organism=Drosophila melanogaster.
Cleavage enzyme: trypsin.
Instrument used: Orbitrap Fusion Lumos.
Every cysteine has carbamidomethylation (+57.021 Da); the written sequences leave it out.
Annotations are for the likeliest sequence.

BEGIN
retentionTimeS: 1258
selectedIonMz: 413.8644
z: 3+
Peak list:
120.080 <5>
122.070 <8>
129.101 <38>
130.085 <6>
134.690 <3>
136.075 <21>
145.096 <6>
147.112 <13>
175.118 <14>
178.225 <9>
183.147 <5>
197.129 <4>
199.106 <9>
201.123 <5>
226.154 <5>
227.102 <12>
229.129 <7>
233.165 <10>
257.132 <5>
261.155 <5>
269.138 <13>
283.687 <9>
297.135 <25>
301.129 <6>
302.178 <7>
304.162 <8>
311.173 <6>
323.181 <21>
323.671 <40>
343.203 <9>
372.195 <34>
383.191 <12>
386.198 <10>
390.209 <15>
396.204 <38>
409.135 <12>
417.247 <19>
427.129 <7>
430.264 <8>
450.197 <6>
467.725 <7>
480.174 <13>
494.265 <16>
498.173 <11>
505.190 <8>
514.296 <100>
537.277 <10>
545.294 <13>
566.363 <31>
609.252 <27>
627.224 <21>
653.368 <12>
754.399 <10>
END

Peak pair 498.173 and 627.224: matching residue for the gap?
The step is 129.051; glutamate (E) has residue mass 129.043 and matches it.

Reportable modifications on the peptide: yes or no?
No, none.

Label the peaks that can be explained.
175.118: y1, 304.162: y2, 417.247: y3, 514.296: y4, 498.173: b4, 627.224: b5, 409.135: b3-H2O, 480.174: b4-H2O

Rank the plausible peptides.
ECHAEVPLER
Confidence: 0.99